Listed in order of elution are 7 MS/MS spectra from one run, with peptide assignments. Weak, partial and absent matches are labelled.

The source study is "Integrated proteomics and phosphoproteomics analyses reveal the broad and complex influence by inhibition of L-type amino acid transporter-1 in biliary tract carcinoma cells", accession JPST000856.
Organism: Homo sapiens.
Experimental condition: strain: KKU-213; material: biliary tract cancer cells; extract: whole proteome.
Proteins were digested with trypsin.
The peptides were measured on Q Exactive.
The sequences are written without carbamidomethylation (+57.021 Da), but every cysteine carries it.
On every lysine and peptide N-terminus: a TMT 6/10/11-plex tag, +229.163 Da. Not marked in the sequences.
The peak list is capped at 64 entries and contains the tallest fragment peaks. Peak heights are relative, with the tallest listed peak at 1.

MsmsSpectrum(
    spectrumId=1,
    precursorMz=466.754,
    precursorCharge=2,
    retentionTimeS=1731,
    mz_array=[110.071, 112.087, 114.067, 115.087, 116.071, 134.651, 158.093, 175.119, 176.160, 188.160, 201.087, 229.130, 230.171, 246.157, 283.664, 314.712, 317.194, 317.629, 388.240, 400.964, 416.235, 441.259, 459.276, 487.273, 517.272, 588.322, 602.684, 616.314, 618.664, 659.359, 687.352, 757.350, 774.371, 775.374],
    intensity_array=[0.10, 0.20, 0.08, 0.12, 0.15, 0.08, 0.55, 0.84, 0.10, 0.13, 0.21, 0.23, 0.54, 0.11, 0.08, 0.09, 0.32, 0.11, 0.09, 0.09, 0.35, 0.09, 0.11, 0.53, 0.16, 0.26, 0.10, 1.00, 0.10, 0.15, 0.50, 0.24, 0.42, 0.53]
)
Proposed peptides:
1) GEAEAAR [0.65]
2) another sequence or form [0.35]
Fragment annotation: 175.12 y(1), 246.16 y(2), 317.19 y(3), 517.27 y(5), 416.24 b(2), 487.27 b(3), 616.31 b(4), 687.35 b(5), 158.09 y(1)-NH3, 229.13 y(2)-NH3, 388.24 a(2), 459.28 a(3), 588.32 a(4), 659.36 a(5), 201.09 EA internal, 112.09 R-NH3 immonium, 230.17 cleaved tag

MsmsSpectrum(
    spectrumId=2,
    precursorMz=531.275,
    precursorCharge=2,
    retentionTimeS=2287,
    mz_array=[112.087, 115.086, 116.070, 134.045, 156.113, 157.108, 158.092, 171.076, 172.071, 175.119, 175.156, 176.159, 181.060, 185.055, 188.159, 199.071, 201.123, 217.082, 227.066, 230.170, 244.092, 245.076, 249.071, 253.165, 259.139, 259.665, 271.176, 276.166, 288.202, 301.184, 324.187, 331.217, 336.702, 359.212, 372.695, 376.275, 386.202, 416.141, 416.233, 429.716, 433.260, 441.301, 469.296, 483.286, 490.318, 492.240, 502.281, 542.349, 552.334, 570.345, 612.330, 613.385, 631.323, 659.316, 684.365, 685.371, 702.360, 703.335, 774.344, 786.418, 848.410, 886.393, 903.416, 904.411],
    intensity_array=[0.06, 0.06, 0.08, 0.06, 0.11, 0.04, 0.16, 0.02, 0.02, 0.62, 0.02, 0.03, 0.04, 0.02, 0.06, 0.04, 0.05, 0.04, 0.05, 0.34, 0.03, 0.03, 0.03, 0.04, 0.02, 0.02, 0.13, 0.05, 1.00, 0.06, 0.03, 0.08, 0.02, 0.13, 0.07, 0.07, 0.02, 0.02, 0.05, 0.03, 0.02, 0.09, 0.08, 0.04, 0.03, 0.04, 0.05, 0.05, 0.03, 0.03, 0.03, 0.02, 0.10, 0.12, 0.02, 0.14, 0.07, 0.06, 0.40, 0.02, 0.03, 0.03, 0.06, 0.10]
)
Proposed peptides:
1) EGNEDIR [0.55]
2) another sequence or form [0.45]
Fragment annotation: 175.12 y(1), 288.20 y(2), 703.34 y(6), 359.21 b(1), 416.23 b(2), 659.32 b(4), 774.34 b(5), 157.11 y(1)-H2O, 158.09 y(1)-NH3, 271.18 y(2)-NH3, 386.20 y(3)-NH3, 331.22 a(1), 502.28 a(3), 631.32 a(4), 172.07 GN internal, 217.08 ED-CO internal, 227.07 ED-H2O internal, 244.09 NE internal, 245.08 ED internal, 416.14 GNED internal, 112.09 R-NH3 immonium, 230.17 cleaved tag

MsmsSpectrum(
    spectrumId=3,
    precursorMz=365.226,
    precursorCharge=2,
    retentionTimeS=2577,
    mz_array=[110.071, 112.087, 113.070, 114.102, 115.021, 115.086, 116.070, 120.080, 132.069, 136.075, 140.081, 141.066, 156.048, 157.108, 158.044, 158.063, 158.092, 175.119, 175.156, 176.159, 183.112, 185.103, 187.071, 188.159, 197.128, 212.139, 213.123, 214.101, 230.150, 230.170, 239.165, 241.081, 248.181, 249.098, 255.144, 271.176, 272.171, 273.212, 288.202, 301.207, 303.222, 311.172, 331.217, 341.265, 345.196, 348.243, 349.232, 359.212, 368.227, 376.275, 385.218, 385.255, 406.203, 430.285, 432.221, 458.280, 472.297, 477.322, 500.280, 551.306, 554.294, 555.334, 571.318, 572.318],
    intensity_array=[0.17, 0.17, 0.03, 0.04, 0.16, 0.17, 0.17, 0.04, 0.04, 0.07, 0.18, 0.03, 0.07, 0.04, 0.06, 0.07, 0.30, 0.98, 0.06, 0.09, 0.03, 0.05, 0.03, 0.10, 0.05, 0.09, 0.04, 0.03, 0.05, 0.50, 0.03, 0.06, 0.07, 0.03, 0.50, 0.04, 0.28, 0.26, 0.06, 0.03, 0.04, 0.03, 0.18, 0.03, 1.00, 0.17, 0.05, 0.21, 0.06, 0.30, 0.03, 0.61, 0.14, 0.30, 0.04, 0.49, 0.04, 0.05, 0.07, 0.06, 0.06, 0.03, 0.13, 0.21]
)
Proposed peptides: unknown

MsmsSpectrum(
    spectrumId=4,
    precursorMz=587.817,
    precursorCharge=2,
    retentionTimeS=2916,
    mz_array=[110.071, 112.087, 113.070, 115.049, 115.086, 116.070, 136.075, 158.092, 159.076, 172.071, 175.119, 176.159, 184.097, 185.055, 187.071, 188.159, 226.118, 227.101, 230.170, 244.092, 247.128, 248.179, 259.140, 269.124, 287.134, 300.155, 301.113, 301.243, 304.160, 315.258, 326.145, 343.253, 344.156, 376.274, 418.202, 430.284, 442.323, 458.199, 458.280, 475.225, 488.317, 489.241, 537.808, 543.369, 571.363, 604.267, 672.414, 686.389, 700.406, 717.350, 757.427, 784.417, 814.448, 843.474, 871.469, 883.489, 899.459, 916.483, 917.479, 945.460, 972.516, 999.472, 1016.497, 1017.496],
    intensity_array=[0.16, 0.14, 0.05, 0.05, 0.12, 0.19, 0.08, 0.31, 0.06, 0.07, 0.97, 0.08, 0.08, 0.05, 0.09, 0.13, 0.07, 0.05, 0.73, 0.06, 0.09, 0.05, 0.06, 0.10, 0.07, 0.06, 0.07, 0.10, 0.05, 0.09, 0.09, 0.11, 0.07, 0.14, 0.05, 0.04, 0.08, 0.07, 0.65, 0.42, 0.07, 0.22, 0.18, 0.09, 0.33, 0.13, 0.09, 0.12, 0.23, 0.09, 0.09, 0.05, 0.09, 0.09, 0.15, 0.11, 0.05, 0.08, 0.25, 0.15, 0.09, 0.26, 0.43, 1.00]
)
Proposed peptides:
1) DIIENEGR [0.40]
2) DIIENGER [0.30]
3) another sequence or form [0.30]
The order of two neighbouring residues is in doubt.
Fragment annotation (best match): 175.12 y(1), 475.23 y(4), 604.27 y(5), 717.35 y(6), 458.28 b(2), 571.36 b(3), 700.41 b(4), 814.45 b(5), 158.09 y(1)-NH3, 344.16 y(3)-NH3, 458.20 y(4)-NH3, 430.28 a(2), 543.37 a(3), 672.41 a(4), 301.11 NEG internal, 112.09 R-NH3 immonium, 230.17 cleaved tag

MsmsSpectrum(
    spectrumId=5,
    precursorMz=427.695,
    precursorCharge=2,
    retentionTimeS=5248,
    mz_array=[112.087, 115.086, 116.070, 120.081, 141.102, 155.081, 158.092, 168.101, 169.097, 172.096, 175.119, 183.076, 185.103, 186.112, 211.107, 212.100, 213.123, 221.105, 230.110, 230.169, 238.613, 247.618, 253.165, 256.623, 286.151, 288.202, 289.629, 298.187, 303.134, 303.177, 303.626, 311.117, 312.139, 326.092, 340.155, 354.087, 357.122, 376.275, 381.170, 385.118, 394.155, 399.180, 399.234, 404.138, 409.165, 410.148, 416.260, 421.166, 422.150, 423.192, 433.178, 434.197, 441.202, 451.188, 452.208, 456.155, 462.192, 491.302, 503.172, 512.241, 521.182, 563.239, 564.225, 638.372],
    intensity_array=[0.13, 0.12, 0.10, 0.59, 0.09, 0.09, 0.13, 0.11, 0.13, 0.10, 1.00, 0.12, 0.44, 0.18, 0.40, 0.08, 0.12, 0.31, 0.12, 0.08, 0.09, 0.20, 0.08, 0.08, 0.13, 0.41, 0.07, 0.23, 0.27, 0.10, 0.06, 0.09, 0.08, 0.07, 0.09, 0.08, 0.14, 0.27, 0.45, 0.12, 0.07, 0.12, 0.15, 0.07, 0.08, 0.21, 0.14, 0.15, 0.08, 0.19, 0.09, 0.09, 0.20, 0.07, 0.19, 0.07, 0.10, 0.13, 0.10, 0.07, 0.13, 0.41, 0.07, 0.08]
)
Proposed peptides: unknown

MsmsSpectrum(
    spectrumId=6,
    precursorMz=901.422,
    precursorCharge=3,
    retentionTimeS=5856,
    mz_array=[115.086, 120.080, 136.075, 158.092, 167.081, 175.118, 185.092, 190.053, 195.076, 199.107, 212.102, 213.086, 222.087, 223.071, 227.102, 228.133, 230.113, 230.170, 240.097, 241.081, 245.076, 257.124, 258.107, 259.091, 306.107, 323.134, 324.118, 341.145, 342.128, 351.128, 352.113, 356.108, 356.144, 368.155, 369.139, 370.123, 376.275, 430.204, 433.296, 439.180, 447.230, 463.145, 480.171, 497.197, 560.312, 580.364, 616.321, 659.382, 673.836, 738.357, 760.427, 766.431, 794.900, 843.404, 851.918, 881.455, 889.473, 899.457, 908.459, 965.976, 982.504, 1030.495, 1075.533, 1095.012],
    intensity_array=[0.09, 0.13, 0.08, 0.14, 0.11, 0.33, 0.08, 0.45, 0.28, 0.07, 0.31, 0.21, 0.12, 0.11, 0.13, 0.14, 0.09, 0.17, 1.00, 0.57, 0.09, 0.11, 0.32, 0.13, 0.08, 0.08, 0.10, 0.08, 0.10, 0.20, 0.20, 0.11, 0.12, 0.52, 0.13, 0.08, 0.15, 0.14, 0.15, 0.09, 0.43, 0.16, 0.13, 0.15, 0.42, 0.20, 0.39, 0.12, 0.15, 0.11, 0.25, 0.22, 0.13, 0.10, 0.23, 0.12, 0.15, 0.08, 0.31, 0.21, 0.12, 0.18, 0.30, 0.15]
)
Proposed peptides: none found

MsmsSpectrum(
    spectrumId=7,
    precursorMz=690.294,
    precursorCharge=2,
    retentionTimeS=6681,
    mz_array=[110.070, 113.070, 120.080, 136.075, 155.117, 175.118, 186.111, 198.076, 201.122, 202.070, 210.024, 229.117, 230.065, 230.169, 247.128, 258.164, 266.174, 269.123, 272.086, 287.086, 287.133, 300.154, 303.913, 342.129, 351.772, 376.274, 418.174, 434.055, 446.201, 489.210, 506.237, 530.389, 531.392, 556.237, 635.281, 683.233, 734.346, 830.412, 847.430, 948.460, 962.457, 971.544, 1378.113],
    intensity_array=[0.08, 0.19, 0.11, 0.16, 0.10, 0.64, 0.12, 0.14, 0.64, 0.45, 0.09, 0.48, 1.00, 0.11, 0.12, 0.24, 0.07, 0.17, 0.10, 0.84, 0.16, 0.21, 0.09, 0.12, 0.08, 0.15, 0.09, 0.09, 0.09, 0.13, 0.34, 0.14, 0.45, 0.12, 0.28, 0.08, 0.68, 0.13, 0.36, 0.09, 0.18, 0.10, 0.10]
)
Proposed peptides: unknown